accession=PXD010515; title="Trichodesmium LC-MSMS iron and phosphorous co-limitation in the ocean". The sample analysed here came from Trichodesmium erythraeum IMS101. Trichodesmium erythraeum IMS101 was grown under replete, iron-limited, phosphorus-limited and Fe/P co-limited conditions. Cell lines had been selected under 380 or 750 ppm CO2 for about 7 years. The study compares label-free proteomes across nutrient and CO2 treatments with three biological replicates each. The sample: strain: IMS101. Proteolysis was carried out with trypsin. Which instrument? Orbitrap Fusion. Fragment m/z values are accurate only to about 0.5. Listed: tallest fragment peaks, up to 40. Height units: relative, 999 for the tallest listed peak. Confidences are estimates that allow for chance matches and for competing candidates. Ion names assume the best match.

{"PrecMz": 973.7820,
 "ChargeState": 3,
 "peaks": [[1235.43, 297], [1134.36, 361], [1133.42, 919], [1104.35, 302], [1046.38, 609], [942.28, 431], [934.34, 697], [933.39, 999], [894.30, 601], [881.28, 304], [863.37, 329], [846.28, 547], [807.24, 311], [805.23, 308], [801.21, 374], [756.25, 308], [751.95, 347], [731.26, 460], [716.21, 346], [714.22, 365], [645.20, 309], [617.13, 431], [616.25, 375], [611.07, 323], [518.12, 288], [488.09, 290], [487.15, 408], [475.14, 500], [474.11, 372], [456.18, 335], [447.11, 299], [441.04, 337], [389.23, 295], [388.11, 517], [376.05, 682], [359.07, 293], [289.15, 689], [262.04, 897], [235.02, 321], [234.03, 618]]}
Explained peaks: y3 at 289.15 | y4 at 388.11 | y5 at 487.15 | y6 at 616.25 | y7 at 731.26 | y8 at 846.28 | y9 at 933.39 | y10 at 1046.38 | y11 at 1133.42 | b2 at 262.04 | b3 at 376.05 | b4 at 475.14 | b7 at 805.23 | b10++ at 518.12 | b13 at 1235.43 | b18++ at 894.30 | b3-NH3 at 359.07 | b11-NH3 at 1104.35 | a2 at 234.03 | a4 at 447.11 | y9 iso1 at 934.34 | y11 iso1 at 1134.36
ID: NFNVTDNGDGSGGFLGSFSLSDDEVVAAK
ID confidence: 99%
Could also be: none
PTMs: none
Calculated mass: 2918.3206 Da
Precursor error: +1.2 ppm
Share of listed intensity explained: 66%
Backbone bonds with an ion: 15 of 28
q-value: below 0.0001
Precursor neutral mass: 2918.324 Da